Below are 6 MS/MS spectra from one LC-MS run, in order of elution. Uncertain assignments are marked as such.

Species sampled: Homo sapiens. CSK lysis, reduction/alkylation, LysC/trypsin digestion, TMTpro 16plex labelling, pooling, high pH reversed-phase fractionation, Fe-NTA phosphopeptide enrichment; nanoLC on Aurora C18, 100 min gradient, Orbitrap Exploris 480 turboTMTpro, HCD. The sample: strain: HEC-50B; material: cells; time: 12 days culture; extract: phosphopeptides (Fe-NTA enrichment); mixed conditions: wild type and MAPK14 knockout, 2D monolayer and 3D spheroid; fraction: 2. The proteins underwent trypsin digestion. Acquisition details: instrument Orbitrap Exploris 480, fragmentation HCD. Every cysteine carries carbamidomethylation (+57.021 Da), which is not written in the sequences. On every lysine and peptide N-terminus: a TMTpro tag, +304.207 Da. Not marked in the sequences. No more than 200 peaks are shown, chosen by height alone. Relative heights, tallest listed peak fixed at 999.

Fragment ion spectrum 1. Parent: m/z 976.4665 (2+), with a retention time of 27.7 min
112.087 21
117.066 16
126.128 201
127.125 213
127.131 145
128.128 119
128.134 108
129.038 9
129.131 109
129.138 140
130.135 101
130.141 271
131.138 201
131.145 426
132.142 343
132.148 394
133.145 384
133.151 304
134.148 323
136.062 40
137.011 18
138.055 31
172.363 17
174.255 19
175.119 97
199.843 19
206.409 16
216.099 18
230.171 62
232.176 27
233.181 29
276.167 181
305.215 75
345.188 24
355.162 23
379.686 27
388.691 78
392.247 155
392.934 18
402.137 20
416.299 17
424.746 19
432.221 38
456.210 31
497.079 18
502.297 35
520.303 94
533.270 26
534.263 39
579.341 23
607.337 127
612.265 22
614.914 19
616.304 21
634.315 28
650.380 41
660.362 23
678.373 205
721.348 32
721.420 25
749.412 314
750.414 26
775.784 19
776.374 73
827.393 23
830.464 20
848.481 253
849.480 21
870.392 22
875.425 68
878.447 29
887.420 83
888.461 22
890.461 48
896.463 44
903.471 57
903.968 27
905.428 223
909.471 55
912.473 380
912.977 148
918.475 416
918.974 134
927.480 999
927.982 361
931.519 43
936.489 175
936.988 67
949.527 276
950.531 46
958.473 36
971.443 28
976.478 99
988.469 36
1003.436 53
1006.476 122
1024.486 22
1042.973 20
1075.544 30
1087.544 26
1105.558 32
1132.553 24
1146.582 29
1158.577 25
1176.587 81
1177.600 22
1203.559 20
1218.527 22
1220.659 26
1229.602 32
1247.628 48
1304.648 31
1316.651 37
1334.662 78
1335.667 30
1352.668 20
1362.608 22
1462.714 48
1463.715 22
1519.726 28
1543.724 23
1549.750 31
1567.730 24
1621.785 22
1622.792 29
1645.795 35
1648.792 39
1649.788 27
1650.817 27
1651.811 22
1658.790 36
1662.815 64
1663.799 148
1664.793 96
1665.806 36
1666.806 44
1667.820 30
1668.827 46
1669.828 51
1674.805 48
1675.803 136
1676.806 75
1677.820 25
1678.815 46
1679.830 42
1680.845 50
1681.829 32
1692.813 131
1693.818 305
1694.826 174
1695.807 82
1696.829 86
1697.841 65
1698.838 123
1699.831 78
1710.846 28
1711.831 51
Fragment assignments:
ion	m/z
y1	175.119
y2	276.167
b1	392.247
b2	520.303
b3	607.337
b4	678.373
b5	749.412
b6	848.481
b7	949.527
y3-H3PO4	345.188
y4-H3PO4	432.221
y5-H3PO4	533.270
y6-H3PO4	634.315
y7-H3PO4	721.348
y9-H3PO4	905.428
y10-H3PO4	1006.476
y11-H3PO4	1105.558
y12-H3PO4	1176.587
y13-H3PO4	1247.628
y14-H3PO4	1334.662
y15-H3PO4	1462.714
b2-H2O	502.297
b4-H2O	660.362
b6-H2O	830.464
b7-H2O	931.519
a3	579.341
a4	650.380
a5	721.420
p-H3PO4^2	927.480
int(QS)	216.099
immonium R-NH3	112.087
cleaved tag	305.215
reporter	126.128
reporter	127.125
reporter	127.131
reporter	128.128
reporter	128.134
reporter	129.131
reporter	129.138
reporter	130.135
reporter	130.141
reporter	131.138
reporter	131.145
reporter	132.142
reporter	132.148
reporter	133.145
reporter	133.151
reporter	134.148
b5 isotope	750.414
b6 isotope	849.480
p-H3PO4^2 isotope	927.982
b7 isotope	950.531
y12-H3PO4 isotope	1177.600
y14-H3PO4 isotope	1335.667
y15-H3PO4 isotope	1463.715
Sequence: SQSAAVTPSSTTSS[+79.9663]TR - 0.85; else SQSAAVTPSSTTS[+79.9663]STR - 0.10
The site of the modification is ambiguous.
Formula: C69[13C]7H132N21[15N]2O34P | Explained intensity: 59% | Protein's organism: Homo sapiens

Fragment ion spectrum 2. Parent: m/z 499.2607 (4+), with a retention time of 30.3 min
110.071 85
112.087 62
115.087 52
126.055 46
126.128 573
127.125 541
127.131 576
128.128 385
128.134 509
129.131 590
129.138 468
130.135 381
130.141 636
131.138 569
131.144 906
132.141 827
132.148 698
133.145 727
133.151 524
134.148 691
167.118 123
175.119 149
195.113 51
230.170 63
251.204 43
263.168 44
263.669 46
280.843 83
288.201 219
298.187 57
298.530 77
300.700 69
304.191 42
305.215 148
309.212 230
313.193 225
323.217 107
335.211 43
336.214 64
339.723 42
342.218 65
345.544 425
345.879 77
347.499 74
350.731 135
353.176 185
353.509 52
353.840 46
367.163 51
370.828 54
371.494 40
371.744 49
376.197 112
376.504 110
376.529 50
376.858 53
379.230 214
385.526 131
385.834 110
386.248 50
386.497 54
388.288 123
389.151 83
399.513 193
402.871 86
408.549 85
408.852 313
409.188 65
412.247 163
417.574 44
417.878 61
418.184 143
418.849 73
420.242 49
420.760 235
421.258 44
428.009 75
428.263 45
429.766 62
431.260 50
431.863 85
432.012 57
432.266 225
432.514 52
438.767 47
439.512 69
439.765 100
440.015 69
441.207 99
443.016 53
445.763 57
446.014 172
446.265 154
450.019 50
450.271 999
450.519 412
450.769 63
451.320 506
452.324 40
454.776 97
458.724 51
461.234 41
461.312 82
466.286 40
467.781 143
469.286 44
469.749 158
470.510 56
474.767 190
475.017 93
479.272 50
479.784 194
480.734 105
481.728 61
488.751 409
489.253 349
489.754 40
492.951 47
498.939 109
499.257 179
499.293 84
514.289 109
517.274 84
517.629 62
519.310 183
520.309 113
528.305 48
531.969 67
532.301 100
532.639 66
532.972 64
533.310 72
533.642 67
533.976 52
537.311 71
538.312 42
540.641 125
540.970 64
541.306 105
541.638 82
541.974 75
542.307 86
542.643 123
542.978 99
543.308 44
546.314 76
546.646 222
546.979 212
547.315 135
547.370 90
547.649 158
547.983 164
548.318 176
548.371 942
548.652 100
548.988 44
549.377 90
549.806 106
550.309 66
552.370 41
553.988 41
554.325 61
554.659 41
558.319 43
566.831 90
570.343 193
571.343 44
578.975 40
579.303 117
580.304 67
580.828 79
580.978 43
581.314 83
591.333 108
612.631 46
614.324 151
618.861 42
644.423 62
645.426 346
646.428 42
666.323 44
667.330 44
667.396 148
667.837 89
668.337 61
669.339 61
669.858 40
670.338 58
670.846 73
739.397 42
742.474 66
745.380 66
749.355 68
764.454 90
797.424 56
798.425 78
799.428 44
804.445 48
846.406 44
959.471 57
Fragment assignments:
ion	m/z
y1	451.320
y2	548.371
y3^2	323.217
y4	742.474
y4^2	371.744
b4	645.426
p-H3PO4^4	474.767
cleaved tag	305.215
reporter	126.128
reporter	127.125
reporter	127.131
reporter	128.128
reporter	128.134
reporter	129.131
reporter	129.138
reporter	130.135
reporter	130.141
reporter	131.138
reporter	131.144
reporter	132.141
reporter	132.148
reporter	133.145
reporter	133.151
reporter	134.148
y1 isotope	452.324
p-H3PO4^4 isotope	475.017
y2 isotope	549.377
b4 isotope	646.428
Sequence: LVGAT[+79.9663]ATSS[+79.9663]PPPK - 0.25; else LVGATATS[+79.9663]S[+79.9663]PPPK - 0.20; else LVGATAT[+79.9663]SS[+79.9663]PPPK - 0.15; else LVGAT[+79.9663]ATS[+79.9663]SPPPK - 0.15
The site of the modification is ambiguous.

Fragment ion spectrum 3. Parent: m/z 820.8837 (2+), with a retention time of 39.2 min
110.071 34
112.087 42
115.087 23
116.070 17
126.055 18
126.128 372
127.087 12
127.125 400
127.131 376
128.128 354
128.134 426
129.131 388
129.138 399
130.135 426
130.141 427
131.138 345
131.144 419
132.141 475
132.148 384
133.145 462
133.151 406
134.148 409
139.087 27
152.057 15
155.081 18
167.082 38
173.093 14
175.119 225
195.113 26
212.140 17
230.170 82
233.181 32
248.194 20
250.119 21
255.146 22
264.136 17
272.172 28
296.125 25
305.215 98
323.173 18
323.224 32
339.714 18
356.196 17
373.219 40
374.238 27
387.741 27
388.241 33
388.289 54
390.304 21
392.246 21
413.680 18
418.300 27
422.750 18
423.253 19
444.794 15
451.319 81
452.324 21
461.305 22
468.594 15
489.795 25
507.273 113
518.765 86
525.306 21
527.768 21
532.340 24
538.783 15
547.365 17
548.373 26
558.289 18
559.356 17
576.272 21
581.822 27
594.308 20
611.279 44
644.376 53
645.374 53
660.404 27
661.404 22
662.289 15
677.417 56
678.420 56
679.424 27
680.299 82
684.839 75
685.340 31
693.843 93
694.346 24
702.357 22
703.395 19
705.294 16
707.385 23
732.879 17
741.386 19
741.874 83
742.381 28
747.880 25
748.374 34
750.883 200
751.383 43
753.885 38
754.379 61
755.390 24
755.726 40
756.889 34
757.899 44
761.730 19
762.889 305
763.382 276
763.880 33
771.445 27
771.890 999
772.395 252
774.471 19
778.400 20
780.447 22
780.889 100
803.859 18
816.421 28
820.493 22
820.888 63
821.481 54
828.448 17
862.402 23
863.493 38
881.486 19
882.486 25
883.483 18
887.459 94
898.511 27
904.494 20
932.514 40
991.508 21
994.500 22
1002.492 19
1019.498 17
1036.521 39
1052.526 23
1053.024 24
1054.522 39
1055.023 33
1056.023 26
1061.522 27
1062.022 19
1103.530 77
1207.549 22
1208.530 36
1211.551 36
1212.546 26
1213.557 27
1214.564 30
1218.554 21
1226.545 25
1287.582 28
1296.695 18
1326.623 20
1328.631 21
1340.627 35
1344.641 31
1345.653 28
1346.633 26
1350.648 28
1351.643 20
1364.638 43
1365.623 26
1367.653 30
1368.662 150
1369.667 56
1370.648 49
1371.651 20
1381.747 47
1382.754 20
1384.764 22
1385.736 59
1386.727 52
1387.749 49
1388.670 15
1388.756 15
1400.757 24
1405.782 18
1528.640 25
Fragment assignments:
ion	m/z
y1	175.119
y5	611.279
b1	392.246
b2	507.273
b3	594.308
b4	707.385
b5	863.493
y6-H3PO4	680.299
y9-H3PO4	1036.521
y9-H3PO4^2	518.765
y10-H3PO4^2	576.272
b6-H3PO4	932.514
b10-H3PO4	1368.662
b10-H3PO4^2	684.839
p-H3PO4^2	771.890
p^2	820.888
immonium R-NH3	112.087
cleaved tag	305.215
reporter	126.128
reporter	127.125
reporter	127.131
reporter	128.128
reporter	128.134
reporter	129.131
reporter	129.138
reporter	130.135
reporter	130.141
reporter	131.138
reporter	131.144
reporter	132.141
reporter	132.148
reporter	133.145
reporter	133.151
reporter	134.148
b10-H3PO4^2 isotope	685.340
p-H3PO4^2 isotope	772.395
b10-H3PO4 isotope	1369.667
Sequence: SDSLRS[+79.9663]FSSDR - 0.95
Formula: C58[13C]7H107N18[15N]2O27P | Explained intensity: 65% | Protein's organism: Homo sapiens

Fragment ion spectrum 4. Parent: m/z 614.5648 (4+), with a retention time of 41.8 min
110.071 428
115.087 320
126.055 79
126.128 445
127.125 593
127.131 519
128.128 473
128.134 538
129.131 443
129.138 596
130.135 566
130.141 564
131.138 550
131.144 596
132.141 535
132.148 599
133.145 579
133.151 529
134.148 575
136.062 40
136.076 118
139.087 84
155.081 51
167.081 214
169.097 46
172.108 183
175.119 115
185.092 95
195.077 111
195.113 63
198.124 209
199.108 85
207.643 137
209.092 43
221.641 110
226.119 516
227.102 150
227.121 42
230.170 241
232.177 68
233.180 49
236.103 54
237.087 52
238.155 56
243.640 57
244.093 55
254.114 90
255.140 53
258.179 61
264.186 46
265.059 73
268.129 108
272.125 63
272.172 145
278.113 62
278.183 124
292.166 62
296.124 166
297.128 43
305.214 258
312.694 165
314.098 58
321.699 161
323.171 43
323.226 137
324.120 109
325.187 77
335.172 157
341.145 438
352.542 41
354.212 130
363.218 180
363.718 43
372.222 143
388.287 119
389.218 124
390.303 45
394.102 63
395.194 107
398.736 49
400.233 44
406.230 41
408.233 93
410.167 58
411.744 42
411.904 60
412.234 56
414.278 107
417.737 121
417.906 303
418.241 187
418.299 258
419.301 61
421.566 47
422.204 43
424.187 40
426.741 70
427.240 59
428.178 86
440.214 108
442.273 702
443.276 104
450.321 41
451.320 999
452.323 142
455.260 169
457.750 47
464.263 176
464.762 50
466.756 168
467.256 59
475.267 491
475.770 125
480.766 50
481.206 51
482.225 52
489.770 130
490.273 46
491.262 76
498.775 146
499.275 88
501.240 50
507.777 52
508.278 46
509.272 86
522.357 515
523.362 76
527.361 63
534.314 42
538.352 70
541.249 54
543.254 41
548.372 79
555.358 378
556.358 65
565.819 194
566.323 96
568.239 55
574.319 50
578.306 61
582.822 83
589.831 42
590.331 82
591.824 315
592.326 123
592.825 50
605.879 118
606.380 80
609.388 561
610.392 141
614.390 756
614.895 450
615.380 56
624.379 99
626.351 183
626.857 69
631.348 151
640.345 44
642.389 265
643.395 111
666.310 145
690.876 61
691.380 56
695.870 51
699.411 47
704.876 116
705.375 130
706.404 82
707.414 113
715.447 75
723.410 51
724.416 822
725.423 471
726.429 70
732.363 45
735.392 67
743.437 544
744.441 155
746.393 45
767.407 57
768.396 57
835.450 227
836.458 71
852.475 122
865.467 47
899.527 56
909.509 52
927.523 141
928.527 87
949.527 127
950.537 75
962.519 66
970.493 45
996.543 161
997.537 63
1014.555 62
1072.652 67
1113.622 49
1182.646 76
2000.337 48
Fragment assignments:
ion	m/z
y1	451.320
y2	522.357
y3	609.388
y4	724.416
y5	852.475
y5^2	426.741
y6	949.527
y6^2	475.267
b1	442.273
b1^2	221.641
b2	555.358
b2^2	278.183
b3	642.389
b3^2	321.699
b4	743.437
b4^2	372.222
b6	927.523
b6^2	464.263
b7	1014.555
b7^2	507.777
b8	1113.622
y4-H2O	706.404
y5-NH3	835.450
y5-H2O^2	417.737
y6-NH3^2	466.756
b3-H2O	624.379
b3-H2O^2	312.694
b4-H2O^2	363.218
b5-H2O^2	411.744
b6-H2O	909.509
b6-H2O^2	455.260
b7-H2O	996.543
b7-H2O^2	498.775
b9-H3PO4	1182.646
b9-H3PO4^2	591.824
b11-H3PO4^2	704.876
a1	414.278
a2	527.361
a4	715.447
a6	899.527
int(PS-H2O)	167.081
int(PS)	185.092
int(PQ-CO)	198.124
int(TP)	199.108
int(PE-H2O)	209.092
int(PQ)	226.119
int(PE)	227.102
int(QD)	244.093
int(PSS-H2O)	254.114
int(S[+79.9663]P)	265.059
int(PSS)	272.125
int(PQD)	341.145
int(S[+79.9663]PE)	394.102
int(PQDS)	428.178
immonium H	110.071
cleaved tag	305.214
reporter	126.128
reporter	127.125
reporter	127.131
reporter	128.128
reporter	128.134
reporter	129.131
reporter	129.138
reporter	130.135
reporter	130.141
reporter	131.138
reporter	131.144
reporter	132.141
reporter	132.148
reporter	133.145
reporter	133.151
reporter	134.148
int(PQ) isotope	227.121
b4-H2O^2 isotope	363.718
y5^2 isotope	427.240
b1 isotope	443.276
y1 isotope	452.323
b6^2 isotope	464.762
y6-NH3^2 isotope	467.256
y6^2 isotope	475.770
b7-H2O^2 isotope	499.275
b7^2 isotope	508.278
y2 isotope	523.362
b2 isotope	556.358
b9-H3PO4^2 isotope	592.326
b9-H3PO4^2 2nd isotope	592.825
y3 isotope	610.392
b3 isotope	643.395
b11-H3PO4^2 isotope	705.375
y4 isotope	725.423
y4 2nd isotope	726.429
b4 isotope	744.441
y5-NH3 isotope	836.458
b6 isotope	928.527
y6 isotope	950.537
Sequence: HLSTPSSVS[+79.9663]PEPQDSAK - 0.75; else HLSTPSS[+79.9663]VSPEPQDSAK - 0.15
The site of the modification is ambiguous.
Protein's organism: Homo sapiens

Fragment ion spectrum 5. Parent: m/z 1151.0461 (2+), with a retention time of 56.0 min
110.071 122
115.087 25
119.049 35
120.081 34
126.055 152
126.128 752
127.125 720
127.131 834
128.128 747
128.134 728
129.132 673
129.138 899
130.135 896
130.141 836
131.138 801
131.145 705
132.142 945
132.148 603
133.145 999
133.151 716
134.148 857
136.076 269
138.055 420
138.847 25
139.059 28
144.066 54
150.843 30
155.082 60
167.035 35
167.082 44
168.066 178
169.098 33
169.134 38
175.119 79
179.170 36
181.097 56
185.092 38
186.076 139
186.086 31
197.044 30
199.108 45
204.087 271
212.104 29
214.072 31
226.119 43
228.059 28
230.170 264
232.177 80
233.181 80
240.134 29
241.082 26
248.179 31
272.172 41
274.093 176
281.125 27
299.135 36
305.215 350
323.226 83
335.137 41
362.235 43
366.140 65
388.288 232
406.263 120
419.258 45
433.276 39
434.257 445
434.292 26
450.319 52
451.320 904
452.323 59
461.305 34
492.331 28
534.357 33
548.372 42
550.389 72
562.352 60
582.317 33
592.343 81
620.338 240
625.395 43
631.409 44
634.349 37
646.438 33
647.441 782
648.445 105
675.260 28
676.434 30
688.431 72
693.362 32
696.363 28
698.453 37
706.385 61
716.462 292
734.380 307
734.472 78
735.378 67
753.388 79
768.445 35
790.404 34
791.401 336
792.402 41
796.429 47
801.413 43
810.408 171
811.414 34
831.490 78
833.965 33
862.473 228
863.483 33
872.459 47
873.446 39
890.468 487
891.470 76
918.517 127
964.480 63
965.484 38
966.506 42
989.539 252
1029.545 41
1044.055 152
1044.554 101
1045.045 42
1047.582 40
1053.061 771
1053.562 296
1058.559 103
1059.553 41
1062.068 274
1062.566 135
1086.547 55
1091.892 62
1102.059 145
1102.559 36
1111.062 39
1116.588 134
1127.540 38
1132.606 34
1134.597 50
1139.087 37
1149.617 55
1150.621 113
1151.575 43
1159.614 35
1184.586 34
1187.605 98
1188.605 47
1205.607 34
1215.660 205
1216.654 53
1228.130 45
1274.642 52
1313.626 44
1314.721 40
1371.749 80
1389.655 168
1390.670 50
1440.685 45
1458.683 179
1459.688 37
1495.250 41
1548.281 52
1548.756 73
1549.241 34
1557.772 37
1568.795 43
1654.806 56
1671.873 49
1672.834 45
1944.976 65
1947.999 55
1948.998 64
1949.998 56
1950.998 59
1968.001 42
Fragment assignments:
ion	m/z
y1	451.320
y2	550.389
y3	647.441
b1	434.257
b2	620.338
b3	734.380
b4	791.401
b5	890.468
b6	989.539
y1-NH3	434.292
y4-H3PO4	716.462
y4-H2O	796.429
y5-H3PO4	831.490
y6-H3PO4	918.517
y7-H2O	1127.540
y9-H3PO4	1313.626
b5-H2O	872.459
b5-NH3	873.446
b7-H3PO4	1058.559
b8-H3PO4	1187.605
b9-H3PO4	1274.642
b10-H3PO4	1389.655
a1	406.263
a2	592.343
a3	706.385
a5	862.473
p-H3PO4^2	1102.059
int(VVS[+79.9663])	366.140
cleaved tag	305.215
reporter	126.128
reporter	127.125
reporter	127.131
reporter	128.128
reporter	128.134
reporter	129.132
reporter	129.138
reporter	130.135
reporter	130.141
reporter	131.138
reporter	131.145
reporter	132.142
reporter	132.148
reporter	133.145
reporter	133.151
reporter	134.148
y1 isotope	452.323
y3 isotope	648.445
b3 isotope	735.378
b4 isotope	792.402
a5 isotope	863.483
b5 isotope	891.470
b7-H3PO4 isotope	1059.553
p-H3PO4^2 isotope	1102.559
b8-H3PO4 isotope	1188.605
b10-H3PO4 isotope	1390.670
Sequence: EWNGVVS[+79.9663]ESDS[+79.9663]PVK - 0.90
Formula: C82[13C]14H153N19[15N]4O37P2 | Explained intensity: 68% | Protein's organism: Homo sapiens

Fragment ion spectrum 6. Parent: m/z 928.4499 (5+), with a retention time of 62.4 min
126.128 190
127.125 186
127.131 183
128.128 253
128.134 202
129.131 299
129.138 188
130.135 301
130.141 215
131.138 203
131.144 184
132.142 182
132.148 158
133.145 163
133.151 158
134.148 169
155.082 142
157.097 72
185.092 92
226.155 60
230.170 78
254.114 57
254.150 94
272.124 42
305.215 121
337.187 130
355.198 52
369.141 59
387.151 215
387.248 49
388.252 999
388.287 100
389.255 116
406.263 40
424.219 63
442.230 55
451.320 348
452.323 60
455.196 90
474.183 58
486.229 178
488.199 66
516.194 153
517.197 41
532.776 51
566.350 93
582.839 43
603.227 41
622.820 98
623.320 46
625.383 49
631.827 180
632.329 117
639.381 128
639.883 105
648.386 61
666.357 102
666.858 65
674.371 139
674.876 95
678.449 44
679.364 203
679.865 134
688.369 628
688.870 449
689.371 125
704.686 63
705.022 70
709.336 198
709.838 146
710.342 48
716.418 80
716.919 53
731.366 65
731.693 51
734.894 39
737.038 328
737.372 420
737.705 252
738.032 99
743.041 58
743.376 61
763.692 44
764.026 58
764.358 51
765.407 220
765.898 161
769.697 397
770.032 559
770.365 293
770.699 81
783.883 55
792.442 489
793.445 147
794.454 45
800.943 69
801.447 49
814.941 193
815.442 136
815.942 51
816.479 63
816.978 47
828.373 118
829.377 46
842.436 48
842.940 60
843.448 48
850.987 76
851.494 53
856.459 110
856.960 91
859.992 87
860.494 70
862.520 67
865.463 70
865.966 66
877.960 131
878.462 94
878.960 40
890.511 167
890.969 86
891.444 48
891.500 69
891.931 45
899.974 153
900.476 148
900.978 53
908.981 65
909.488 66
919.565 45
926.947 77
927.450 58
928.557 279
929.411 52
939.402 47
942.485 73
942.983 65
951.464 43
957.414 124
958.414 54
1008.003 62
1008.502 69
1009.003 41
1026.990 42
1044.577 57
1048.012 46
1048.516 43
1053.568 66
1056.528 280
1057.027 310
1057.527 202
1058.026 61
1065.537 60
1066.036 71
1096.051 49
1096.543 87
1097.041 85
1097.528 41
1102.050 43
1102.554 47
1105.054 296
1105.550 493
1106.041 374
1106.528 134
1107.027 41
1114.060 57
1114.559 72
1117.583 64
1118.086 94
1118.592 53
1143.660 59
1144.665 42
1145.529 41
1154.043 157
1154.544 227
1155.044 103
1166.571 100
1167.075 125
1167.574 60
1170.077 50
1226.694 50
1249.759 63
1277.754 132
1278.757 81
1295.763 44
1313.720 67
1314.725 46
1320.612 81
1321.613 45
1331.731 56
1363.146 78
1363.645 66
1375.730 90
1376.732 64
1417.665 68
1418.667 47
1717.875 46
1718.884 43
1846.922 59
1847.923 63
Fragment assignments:
ion	m/z
y1	451.320
y2	566.350
y4	792.442
y10^2	783.883
y17^2	1154.043
y17^3	769.697
b1	486.229
b5	951.464
b6^2	532.776
b8^2	631.827
b9	1375.730
b9^2	688.369
b11^2	765.407
b12^2	814.941
b13^2	865.463
b14^2	908.981
b18^2	1102.050
b19^2	1166.571
y9-H2O^2	731.366
y10-H3PO4^2	734.894
y12-H3PO4^2	842.436
y13-H3PO4^2	877.960
y14-H3PO4^2	942.485
y15-H3PO4^2	1008.003
y16-H3PO4^2	1056.528
y17-H3PO4^2	1105.054
y17-NH3^2	1145.529
b8-H3PO4^2	582.839
b8-H2O^2	622.820
b9-H3PO4	1277.754
b9-H3PO4^2	639.381
b9-H2O^2	679.364
b11-H3PO4^2	716.418
b13-H3PO4^2	816.479
b13-H2O^2	856.459
b14-H3PO4^2	859.992
b14-H2O^2	899.974
b19-H3PO4^2	1117.583
int(PG)	155.082
int(GV)	157.097
int(SP)	185.092
int(SPS-H2O)	254.114
int(PGV)	254.150
int(SPS)	272.124
int(PGVT)	355.198
int(PSSD)	387.151
int(PGVTS)	442.230
int(EPPM)	455.196
int(PSSDE)	516.194
cleaved tag	305.215
reporter	126.128
reporter	127.125
reporter	127.131
reporter	128.128
reporter	128.134
reporter	129.131
reporter	129.138
reporter	130.135
reporter	130.141
reporter	131.138
reporter	131.144
reporter	132.142
reporter	132.148
reporter	133.145
reporter	133.151
reporter	134.148
y1 isotope	452.323
int(PSSDE) isotope	517.197
b8-H2O^2 isotope	623.320
b8^2 isotope	632.329
b9-H3PO4^2 isotope	639.883
b9-H2O^2 isotope	679.865
b9^2 isotope	688.870
b9^2 2nd isotope	689.371
b11-H3PO4^2 isotope	716.919
y17^3 isotope	770.032
y17^3 2nd isotope	770.365
y17^3 3rd isotope	770.699
y4 isotope	793.445
y4 2nd isotope	794.454
b12^2 isotope	815.442
b12^2 2nd isotope	815.942
b13-H3PO4^2 isotope	816.978
y12-H3PO4^2 isotope	842.940
y12-H3PO4^2 2nd isotope	843.448
b13-H2O^2 isotope	856.960
b14-H3PO4^2 isotope	860.494
b13^2 isotope	865.966
y13-H3PO4^2 isotope	878.462
y13-H3PO4^2 2nd isotope	878.960
b14-H2O^2 isotope	900.476
b14-H2O^2 2nd isotope	900.978
b14^2 isotope	909.488
y14-H3PO4^2 isotope	942.983
y15-H3PO4^2 isotope	1008.502
y15-H3PO4^2 2nd isotope	1009.003
y16-H3PO4^2 isotope	1057.027
y16-H3PO4^2 2nd isotope	1057.527
y16-H3PO4^2 3rd isotope	1058.026
b18^2 isotope	1102.554
y17-H3PO4^2 isotope	1105.550
b19-H3PO4^2 isotope	1118.086
b19-H3PO4^2 2nd isotope	1118.592
y17^2 isotope	1154.544
y17^2 2nd isotope	1155.044
b19^2 isotope	1167.075
b19^2 2nd isotope	1167.574
b9-H3PO4 isotope	1278.757
b9 isotope	1376.732
Sequence: T[+79.9663]PPRDLPTIPGVTSPSSDEPPMEASQSHLRNS[+79.9663]PEDK - 0.75; else T[+79.9663]PPRDLPTIPGVTSPSSDEPPMEASQS[+79.9663]HLRNSPEDK - 0.15
The site of the modification is ambiguous.
Protein's organism: Homo sapiens